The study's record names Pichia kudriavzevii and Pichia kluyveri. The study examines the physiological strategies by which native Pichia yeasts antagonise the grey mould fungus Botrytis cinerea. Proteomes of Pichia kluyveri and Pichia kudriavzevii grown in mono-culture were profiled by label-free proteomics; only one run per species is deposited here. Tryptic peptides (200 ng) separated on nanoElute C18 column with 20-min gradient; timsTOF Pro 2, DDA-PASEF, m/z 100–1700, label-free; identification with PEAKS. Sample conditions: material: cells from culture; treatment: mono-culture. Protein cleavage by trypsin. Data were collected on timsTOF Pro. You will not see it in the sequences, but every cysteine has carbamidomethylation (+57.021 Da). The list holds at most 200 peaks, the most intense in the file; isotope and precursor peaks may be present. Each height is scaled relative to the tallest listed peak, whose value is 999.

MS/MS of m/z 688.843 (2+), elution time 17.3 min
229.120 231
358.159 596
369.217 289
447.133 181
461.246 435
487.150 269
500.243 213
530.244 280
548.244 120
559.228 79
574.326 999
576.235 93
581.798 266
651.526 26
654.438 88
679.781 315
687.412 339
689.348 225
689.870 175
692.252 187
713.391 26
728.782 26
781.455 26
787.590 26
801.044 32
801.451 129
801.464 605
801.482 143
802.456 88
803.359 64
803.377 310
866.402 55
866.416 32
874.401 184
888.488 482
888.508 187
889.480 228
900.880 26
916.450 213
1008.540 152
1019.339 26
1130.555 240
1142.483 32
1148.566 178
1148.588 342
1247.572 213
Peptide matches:
1. VEEMSNIIAQSR | 99%
Modifications: none | Intensity explained: 44% | Organism: Pichia kluyveri | Order not shown by the fragments: V1-E2, N6-I7, A9-R12
Fragment annotation:
  461.246 y4
  574.326 y5
  801.464 y7
  888.488 y8
  1148.566 y10
  229.120 b2
  358.159 b3
  576.235 b5
  803.359 b7
  916.450 b8
  1130.555 y10-H2O